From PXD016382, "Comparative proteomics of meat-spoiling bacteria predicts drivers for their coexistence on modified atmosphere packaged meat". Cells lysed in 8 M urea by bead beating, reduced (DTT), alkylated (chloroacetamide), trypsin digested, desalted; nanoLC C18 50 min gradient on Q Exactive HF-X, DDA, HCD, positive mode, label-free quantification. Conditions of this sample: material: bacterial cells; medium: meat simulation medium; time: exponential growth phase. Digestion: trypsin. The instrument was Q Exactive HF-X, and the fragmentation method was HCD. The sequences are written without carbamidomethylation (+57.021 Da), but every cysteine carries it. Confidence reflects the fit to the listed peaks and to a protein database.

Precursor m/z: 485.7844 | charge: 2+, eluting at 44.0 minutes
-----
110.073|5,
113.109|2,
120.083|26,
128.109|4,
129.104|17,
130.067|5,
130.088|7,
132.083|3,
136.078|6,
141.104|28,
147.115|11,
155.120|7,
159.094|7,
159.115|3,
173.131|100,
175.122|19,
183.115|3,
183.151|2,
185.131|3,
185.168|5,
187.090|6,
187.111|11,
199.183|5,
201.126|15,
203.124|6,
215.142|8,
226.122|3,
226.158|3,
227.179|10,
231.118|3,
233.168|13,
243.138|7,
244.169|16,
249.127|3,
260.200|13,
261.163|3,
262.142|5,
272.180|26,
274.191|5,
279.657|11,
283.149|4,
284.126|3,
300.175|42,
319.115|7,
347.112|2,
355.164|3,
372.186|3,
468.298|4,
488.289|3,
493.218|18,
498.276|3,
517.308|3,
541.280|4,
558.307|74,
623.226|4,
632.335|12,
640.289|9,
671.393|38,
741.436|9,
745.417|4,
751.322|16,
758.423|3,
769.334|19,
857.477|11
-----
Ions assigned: 175.122 = y(1) +R, 558.307 = y(5), 279.657 = y(5)++, 671.393 = y(6) +L, 857.477 = y(7) +W, 300.175 = b(2) +IW, 541.280 = y(5)-NH3, 272.180 = a(2), 159.094 = Imm-W
Assignment: IWLPQSAR
Certainty: almost certain, 98%
PTMs: none
Monoisotopic mass: 969.5396 Da
Backbone bonds with an ion: 4 of 7
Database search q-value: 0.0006
Neutral mass: 969.554 Da